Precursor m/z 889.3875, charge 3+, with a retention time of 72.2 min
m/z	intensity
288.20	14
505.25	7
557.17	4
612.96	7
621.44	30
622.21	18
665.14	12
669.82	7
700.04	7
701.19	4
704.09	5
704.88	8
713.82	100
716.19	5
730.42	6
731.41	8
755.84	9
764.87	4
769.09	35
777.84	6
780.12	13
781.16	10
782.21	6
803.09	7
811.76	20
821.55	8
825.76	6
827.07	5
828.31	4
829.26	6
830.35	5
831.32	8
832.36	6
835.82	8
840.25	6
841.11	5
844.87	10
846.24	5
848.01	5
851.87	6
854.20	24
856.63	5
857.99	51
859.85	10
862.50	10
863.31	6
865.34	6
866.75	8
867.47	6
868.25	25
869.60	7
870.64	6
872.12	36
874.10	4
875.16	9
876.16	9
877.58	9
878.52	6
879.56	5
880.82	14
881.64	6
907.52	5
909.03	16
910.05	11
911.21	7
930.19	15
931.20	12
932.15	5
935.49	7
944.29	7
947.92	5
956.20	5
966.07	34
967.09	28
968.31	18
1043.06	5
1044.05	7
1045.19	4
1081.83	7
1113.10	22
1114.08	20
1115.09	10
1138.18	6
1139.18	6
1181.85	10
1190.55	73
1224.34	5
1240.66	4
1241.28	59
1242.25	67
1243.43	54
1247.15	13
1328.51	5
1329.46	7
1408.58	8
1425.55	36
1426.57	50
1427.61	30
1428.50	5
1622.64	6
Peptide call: [+229.1629]-C[+57.0215]DC[+57.0215]DEGFQPSPTLTEC[+57.0215]HDIR (99%)
Mods: a TMT 6/10/11-plex tag on the N-terminus, carbamidomethylation on C1, carbamidomethylation on C3 and carbamidomethylation on C16
Formula: C106[13C]4H169N30[15N]O40S3
Mass error: -0.1 ppm
Explained intensity: 22%
Bonds covered: 12 of 19
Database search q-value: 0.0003
Organism: Homo sapiens
Order not shown by the fragments: C1-C3, P11-L13, C16-D18, I19-R20
Assignments: 288.20 y2 | 700.04 y5 | 829.26 y6 | 930.19 y7 | 621.44 y10++ | 1328.51 y11 | 1425.55 y12 | 665.14 b3 | 780.12 b4 | 909.03 b5 | 966.07 b6 | 1113.10 b7 | 859.85 b13-H2O++ | 1241.28 b8 or y10 | 910.05 b5 M+1 | 1114.08 b7 M+1

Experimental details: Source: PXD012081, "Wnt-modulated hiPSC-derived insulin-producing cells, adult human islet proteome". The sample was prepared from Homo sapiens. Recorded for this sample: run type: fraction series; material: hiPSC-derived pancreatic endocrine cells and adult pancreatic islets (mixed in TMT pool); extract: basic pH reversed-phase peptide fraction. Enzyme used for proteolysis: trypsin. Spectra were acquired by CID fragmentation; the instrument was Orbitrap Fusion. The fragment scans are low resolution (about ±0.5 m/z).